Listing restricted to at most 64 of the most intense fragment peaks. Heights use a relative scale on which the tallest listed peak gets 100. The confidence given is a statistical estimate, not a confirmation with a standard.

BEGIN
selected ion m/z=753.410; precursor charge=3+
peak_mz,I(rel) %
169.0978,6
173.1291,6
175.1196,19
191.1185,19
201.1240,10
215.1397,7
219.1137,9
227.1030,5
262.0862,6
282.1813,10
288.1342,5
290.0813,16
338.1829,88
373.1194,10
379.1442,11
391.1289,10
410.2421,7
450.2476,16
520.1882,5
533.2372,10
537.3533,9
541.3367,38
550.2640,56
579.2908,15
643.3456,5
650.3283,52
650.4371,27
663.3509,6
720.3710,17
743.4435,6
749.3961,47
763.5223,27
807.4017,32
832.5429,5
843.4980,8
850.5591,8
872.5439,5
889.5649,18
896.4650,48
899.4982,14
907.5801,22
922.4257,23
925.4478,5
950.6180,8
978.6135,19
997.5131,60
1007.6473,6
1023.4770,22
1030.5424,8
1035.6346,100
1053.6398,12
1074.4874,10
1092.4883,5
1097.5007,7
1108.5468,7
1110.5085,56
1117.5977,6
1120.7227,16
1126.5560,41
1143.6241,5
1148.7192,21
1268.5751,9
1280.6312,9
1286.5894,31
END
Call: RPLVAILSGAGISTDSGIPDYR
Reliability: secure, 99%
Modifications: none; Elemental formula: C99H164N28O32; Theoretical neutral mass: 2257.2066 Da; Explained intensity: 51%; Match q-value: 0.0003; Protein: protein acetyllysine N-acetyltransferase (cobB2, A0ABY3YWA5); Residues: 17-38; Protein's organism: Streptomyces rimosus; Precursor neutral mass: 2257.208 Da; Order not fixed by the main ion series: R1-A5, P19-D20
Annotation:
ion	m/z
int(LS-CO)	173.1291
y1+	175.1196
int(LS)	201.1240
y2+	338.1829
y4-NH3+	533.2372
b5+	537.3533
y4+	550.2640
b6+	650.4371
y5+	663.3509
y6+	720.3710
b7+	763.5223
y7+	807.4017
b8-H2O+	832.5429
b8+	850.5591
b9-H2O+	889.5649
b9+	907.5801
y8+	922.4257
a10+	950.6180
b10+	978.6135
y9+	1023.4770
b11+	1035.6346
y10+	1110.5085
a12+	1120.7227
b12+	1148.7192

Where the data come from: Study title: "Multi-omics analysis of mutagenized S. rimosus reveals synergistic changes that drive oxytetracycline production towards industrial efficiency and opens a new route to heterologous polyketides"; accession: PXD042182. The sample was obtained from Streptomyces rimosus subsp. rimosus. Conditions of this sample: material: cells. The protease used was trypsin. The experiment used Q Exactive HF as its mass spectrometer. These are deconvoluted peaks, so an ion of higher charge, the precursor included, can appear at its 1+ m/z.